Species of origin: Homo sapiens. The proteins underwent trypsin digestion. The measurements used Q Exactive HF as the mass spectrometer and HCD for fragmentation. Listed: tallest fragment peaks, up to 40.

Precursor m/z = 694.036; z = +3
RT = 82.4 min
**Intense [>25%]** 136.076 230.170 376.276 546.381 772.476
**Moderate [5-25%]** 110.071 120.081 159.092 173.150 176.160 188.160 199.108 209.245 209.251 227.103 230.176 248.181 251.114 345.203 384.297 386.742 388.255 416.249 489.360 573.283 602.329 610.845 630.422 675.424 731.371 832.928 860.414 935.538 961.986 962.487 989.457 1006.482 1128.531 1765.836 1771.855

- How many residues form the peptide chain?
  Residues: 12.

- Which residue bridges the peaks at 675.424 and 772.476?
  They sit 97.052 apart, and that matches proline (P) (residue mass 97.053).

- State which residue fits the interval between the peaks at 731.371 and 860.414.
  Spacing 129.043 -> glutamate (E), residue mass 129.043.

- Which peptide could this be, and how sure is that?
  (tmt)-WWEEERYPEGIK(tmt)
ID confidence: confident, 99%

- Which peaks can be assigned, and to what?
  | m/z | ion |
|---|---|
| 376.276 | y1+ |
| 489.360 | y2+ |
| 546.381 | y3+ |
| 675.424 | y4+ |
| 772.476 | y5+ |
| 386.742 | y5++ |
| 935.538 | y6+ |
| 610.845 | y8++ |
| 832.928 | y11++ |
| 416.249 | b1+ |
| 602.329 | b2+ |
| 731.371 | b3+ |
| 860.414 | b4+ |
| 989.457 | b5+ |
| 573.283 | b6++ |
| 1128.531 | b6-NH3+ |
| 388.255 | a1+ |
| 199.108 | PE-CO internal |
| 227.103 | PE internal |
| 136.076 | immonium Y |
| 159.092 | immonium W |
| 230.170 | whole tag |

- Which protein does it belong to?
  DNA topoisomerase 1 (TOP1, P11387), residues 205 to 216.